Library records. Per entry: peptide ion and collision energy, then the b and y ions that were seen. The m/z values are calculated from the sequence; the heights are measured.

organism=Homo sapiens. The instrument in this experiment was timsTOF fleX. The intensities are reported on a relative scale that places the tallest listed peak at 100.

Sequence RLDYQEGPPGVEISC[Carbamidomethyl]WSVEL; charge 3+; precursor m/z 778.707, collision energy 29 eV
261.145; 54 <y2>
360.213; 71 <y3>
385.219; 11 <b3>
447.245; 68 <y4>
480.233; 56 <b8^2+>
528.759; 82 <b9^2+>
548.283; 34 <b4>
557.270; 82 <b10^2+>
606.804; 100 <b11^2+>
633.324; 33 <y5>
671.325; 62 <b12^2+>
676.341; 79 <b5>
727.867; 86 <b13^2+>
771.383; 99 <b14^2+>
793.355; 70 <y6>
805.384; 29 <b6>
862.405; 52 <b7>
880.387; 30 <y7>
944.438; 79 <b16^2+>
987.954; 92 <b17^2+>
993.471; 74 <y8>
1037.489; 97 <b18^2+>
1056.511; 91 <b9>
1102.010; 68 <b19^2+>
1113.532; 55 <b10>
1122.514; 46 <y9>
1278.604; 11 <y11>
1341.643; 38 <b12>

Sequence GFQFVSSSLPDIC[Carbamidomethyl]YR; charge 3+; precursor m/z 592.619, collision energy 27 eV
333.156; 53 <b3>
412.192; 71 <y6^2+>
468.734; 73 <y7^2+>
480.224; 46 <b4>
498.213; 37 <y3>
579.293; 62 <b5>
599.282; 66 <y10^2+>
611.297; 69 <y4>
648.816; 60 <y11^2+>
666.325; 36 <b6>
722.350; 67 <y12^2+>
726.324; 45 <y5>
786.380; 65 <y13^2+>
823.377; 100 <y6>
840.389; 25 <b8>
936.461; 43 <y7>
953.473; 30 <b9>
1023.493; 35 <y8>
1110.525; 37 <y9>
1197.557; 49 <y10>

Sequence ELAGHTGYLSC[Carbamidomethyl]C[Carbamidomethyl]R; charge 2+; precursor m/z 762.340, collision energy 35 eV
495.180; 51 <y3>
508.251; 100 <b5>
582.212; 32 <y4>
609.299; 36 <b6>
666.321; 23 <b7>
695.296; 46 <y5>
829.384; 37 <b8>
858.360; 14 <y6>
915.381; 25 <y7>
942.468; 39 <b9>
1016.429; 45 <y8>
1029.500; 30 <b10>
1281.546; 6 <y11>

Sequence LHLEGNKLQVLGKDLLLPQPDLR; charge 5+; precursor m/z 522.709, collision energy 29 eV
288.203; 35 <y2>
364.234; 36 <b3>
500.283; 100 <y4>
682.898; 55 <y12^2+>
725.394; 24 <y6>
739.440; 57 <y13^2+>
773.441; 73 <b14^2+>
829.983; 49 <b15^2+>
1248.719; 8 <y22^2+>

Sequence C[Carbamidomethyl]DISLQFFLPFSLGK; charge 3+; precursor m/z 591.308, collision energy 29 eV
276.065; 27 <b2>
324.689; 33 <y6^2+>
389.149; 26 <b3>
404.250; 32 <y4>
476.181; 28 <b4>
551.319; 26 <y5>
589.265; 20 <b5>
592.329; 39 <y10^2+>
648.372; 100 <y6>
717.324; 30 <b6>
761.456; 34 <y7>
864.392; 27 <b7>
908.524; 35 <y8>
1011.460; 27 <b8>
1055.592; 8 <y9>
1455.698; 20 <b12>

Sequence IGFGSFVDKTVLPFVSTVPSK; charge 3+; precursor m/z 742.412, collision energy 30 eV
318.181; 51 <b3>
331.198; 63 <y3>
430.266; 43 <y4>
481.271; 71 <y9^2+>
531.314; 54 <y5>
537.813; 73 <y10^2+>
576.308; 35 <b11^2+>
609.303; 41 <b6>
618.346; 49 <y6>
632.850; 100 <b12^2+>
708.372; 40 <b7>
717.414; 64 <y7>
804.445; 59 <b15^2+>
823.398; 80 <b8>
847.961; 46 <b16^2+>
864.483; 51 <y8>
954.527; 6 <y18^2+>
961.535; 41 <y9>
1028.062; 42 <y19^2+>
1040.062; 6 <b20^2+>
1052.541; 16 <b10>
1056.572; 35 <y20^2+>
1074.619; 8 <y10>
1151.609; 15 <b11>
1264.694; 20 <b12>

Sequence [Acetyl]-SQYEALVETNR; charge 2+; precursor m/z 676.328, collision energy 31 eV
258.108; 74 <b2>
390.210; 77 <y3>
421.172; 93 <b3>
519.252; 96 <y4>
550.214; 62 <b4>
618.321; 73 <y5>
621.251; 93 <b5>
731.405; 76 <y6>
734.336; 45 <b6>
802.442; 98 <y7>
833.404; 34 <b7>
931.484; 66 <y8>
962.447; 44 <b8>
1094.548; 100 <y9>

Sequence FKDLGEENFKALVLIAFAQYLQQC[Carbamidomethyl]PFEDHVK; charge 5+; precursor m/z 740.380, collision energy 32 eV
383.240; 42 <y3>
436.219; 46 <y7^2+>
498.267; 50 <y4>
504.282; 54 <b4>
516.234; 68 <y8^2+>
580.264; 27 <y9^2+>
627.310; 37 <y5>
640.320; 63 <b11^2+>
644.293; 78 <y10^2+>
696.862; 50 <b12^2+>
700.835; 71 <y11^2+>
746.396; 45 <b13^2+>
774.378; 32 <y6>
782.367; 69 <y12^2+>
802.938; 74 <b14^2+>
819.388; 35 <b7>
846.396; 62 <y13^2+>
859.480; 74 <b15^2+>
871.431; 51 <y7>
881.914; 80 <y14^2+>
894.998; 56 <b16^2+>
933.431; 16 <b8>
955.449; 100 <y15^2+>
968.533; 46 <b17^2+>
990.967; 63 <y16^2+>
1004.051; 65 <b18^2+>
1031.462; 46 <y8>
1068.080; 48 <b19^2+>
1080.500; 39 <b9>
1149.612; 41 <b20^2+>
1159.520; 39 <y9>
1287.579; 8 <y10>

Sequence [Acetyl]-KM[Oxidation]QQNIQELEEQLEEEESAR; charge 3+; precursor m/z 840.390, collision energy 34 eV
246.156; 30 <y2>
333.188; 20 <y3>
425.183; 30 <y7^2+>
462.231; 43 <y4>
465.229; 42 <b7^2+>
481.725; 45 <y8^2+>
529.750; 47 <b8^2+>
545.754; 63 <y9^2+>
574.265; 42 <b4>
586.292; 34 <b9^2+>
591.273; 37 <y5>
610.276; 58 <y10^2+>
650.814; 94 <b10^2+>
674.797; 75 <y11^2+>
688.308; 48 <b5>
715.335; 43 <b11^2+>
720.316; 25 <y6>
731.339; 21 <y12^2+>
779.364; 100 <b12^2+>
795.860; 51 <y13^2+>
801.392; 23 <b6>
835.906; 47 <b13^2+>
849.358; 77 <y7>
859.889; 40 <y14^2+>
900.428; 61 <b14^2+>
916.431; 35 <y15^2+>
929.451; 39 <b7>
962.443; 45 <y8>
964.949; 23 <b15^2+>
1029.470; 39 <b16^2+>
1037.482; 30 <y17^2+>
1058.494; 28 <b8>
1090.501; 29 <y9>
1093.992; 25 <b17^2+>
1137.508; 52 <b18^2+>
1171.578; 28 <b9>
1219.544; 14 <y10>
1300.620; 32 <b10>
1348.586; 27 <y11>
1429.663; 19 <b11>

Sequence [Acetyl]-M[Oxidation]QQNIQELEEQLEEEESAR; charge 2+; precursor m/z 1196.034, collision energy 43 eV
462.231; 81 <y4>
560.213; 100 <b4>
591.273; 56 <y5>
720.316; 92 <y6>
849.358; 16 <y7>
962.443; 36 <y8>
1090.501; 88 <y9>
1219.544; 30 <y10>
1348.586; 43 <y11>